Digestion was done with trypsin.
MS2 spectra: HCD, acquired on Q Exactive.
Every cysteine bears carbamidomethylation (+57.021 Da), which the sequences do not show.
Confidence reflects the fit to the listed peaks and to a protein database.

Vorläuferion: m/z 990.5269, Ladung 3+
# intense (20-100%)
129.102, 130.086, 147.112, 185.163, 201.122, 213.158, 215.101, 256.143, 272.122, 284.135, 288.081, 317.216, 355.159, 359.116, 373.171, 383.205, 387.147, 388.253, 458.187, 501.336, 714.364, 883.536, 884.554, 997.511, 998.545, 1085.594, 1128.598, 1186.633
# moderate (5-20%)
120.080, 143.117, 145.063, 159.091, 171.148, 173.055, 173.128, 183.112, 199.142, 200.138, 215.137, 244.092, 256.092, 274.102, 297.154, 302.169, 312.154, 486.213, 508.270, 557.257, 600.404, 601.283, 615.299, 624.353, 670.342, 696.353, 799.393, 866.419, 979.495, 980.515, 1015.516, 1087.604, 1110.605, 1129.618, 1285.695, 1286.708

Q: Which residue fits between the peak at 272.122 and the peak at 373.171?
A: The gap amounts to 101.049; the matching residue is threonine (T) at residue mass 101.048.

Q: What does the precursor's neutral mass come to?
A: Computed: 2968.559 Da. Method: (m/z − 1.00728) × 3.

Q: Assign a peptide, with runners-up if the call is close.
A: VGDTVELSTLLVVDGDAVTSDPWVLAGIK
Assignment confidence: 0.99

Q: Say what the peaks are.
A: 129.102 = a_2 | 130.086 = y_1-17 | 147.112 = y_1 | 159.091 = imm. W | 171.148 = internal-VV-28 | 173.055 = internal-GD | 173.128 = internal-TV-28 | 183.112 = internal-TV-18 | 185.163 = internal-LV-28 | 199.142 = internal-VV | 201.122 = internal-TV | 213.158 = internal-LV | 215.101 = internal-VD | 215.137 = internal-TL | 244.092 = internal-GDA | 256.092 = internal-GDT-18 | 256.143 = internal-PW-28 | 272.122 = b_3 | 274.102 = internal-GDT | 284.135 = internal-PW | 288.081 = internal-DGD | 302.169 = internal-LST | 317.216 = y_3 | 355.159 = b_4-18 | 359.116 = internal-DGDA | 373.171 = b_4 | 383.205 = internal-PWV | 387.147 = internal-VDGD | 388.253 = y_4 | 501.336 = y_5 | 600.404 = y_6 | 601.283 = b_6 | 696.353 = b_7-18 | 714.364 = b_7 | 883.536 = y_8 | 997.511 = b_10-18 | 1015.516 = b_10 | 1085.594 = y_10 | 1110.605 = b_11-18 | 1128.598 = b_11 | 1186.633 = y_11 | 1285.695 = y_12 | 1286.708 = y_12+i

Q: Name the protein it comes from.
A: Large ribosomal subunit protein bL21 (rplU, Q9L1I0), residues 30 to 58.

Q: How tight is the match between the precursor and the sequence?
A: A theoretical m/z of 990.5288 puts the error at -1.9 ppm.

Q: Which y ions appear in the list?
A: y1, y3, y4, y5, y6, y8, y10, y11 and y12.